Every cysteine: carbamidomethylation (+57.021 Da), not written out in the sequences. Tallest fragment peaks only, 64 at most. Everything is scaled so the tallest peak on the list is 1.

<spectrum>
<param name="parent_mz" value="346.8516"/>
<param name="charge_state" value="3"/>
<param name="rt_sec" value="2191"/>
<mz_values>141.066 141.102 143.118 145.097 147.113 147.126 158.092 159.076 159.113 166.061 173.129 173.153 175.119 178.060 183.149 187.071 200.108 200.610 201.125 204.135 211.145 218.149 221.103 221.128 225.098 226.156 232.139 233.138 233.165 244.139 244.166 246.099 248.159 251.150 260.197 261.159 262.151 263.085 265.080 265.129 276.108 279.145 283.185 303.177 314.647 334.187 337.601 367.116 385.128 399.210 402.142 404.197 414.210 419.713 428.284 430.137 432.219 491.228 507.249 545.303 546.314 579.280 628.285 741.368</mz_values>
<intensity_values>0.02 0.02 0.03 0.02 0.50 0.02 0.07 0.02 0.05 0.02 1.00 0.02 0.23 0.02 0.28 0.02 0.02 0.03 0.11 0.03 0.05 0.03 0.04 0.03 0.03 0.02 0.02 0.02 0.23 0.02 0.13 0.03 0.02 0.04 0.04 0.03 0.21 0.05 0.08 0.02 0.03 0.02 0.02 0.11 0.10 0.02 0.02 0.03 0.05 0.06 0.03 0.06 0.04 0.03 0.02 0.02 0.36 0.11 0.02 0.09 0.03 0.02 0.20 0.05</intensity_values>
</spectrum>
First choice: SIPIHSCPK (0.99)
PTMs: only the fixed ones | Chemical formula: C45H75N13O13S | Calculated mass: 1037.5328 Da | Error: +0.2 ppm | Share of listed intensity explained: 54% | Backbone bonds with an ion: 7 of 8 | Neutral mass: 1037.533 Da | Residues the ladder does not order: S1-I2
Annotated peaks:
* 147.113 = y1+
* 173.129 = a2+
* 183.149 = int IP-CO
* 201.125 = b2+
* 211.145 = int IP
* 225.098 = int HS
* 226.156 = y2-H2O+
* 244.166 = y2+
* 251.150 = int IH
* 314.647 = y5++
* 367.116 = int HSC-H2O
* 385.128 = int HSC
* 404.197 = y3+
* 419.713 = y7++
* 491.228 = y4+
* 628.285 = y5+
* 741.368 = y6+

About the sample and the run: The sample analysed here came from Rattus norvegicus. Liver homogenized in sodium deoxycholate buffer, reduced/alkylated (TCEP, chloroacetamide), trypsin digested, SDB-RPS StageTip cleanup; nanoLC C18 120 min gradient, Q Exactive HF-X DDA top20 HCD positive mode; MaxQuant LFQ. Recorded for this sample: strain: Sprague-Dawley; material: liver; treatment: disulfiram; dose: 100 mg/kg body weight; medium: standard diet; time: 12 weeks. The protease used was trypsin. Fragmented using HCD.